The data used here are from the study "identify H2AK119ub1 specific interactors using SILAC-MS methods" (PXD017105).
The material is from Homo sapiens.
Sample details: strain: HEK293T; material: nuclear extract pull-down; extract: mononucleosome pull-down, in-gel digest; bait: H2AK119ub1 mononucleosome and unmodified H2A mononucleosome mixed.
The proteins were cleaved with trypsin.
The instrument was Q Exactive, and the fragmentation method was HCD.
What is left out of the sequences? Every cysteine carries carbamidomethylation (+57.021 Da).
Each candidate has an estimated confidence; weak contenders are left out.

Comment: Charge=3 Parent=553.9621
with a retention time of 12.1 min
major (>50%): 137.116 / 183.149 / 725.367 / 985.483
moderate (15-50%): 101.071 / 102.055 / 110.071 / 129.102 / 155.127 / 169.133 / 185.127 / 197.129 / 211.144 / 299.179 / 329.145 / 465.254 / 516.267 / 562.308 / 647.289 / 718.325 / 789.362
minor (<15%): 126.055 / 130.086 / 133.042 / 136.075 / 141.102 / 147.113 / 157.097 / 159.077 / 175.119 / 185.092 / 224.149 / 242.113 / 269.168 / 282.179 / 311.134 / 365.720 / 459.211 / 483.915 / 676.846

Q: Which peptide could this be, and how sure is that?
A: LPPSGSK(+8)PVAASTCSGK(+8)
Est. probability: 99%

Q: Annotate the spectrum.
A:
immonium C(cam) 133.042
y1-H2O 137.116
y1 155.127
a2 183.149
b2 211.144
PSG internal 242.113
y3 299.179
PSGS internal 329.145
y4 459.211
PSGSK(+8) internal 465.254
y15+++ 483.915
y16+++ 516.267
PPSGSK(+8) internal 562.308
y6 647.289
y14++ 676.846
y7 718.325
y15++ 725.367
y8 789.362
y10 985.483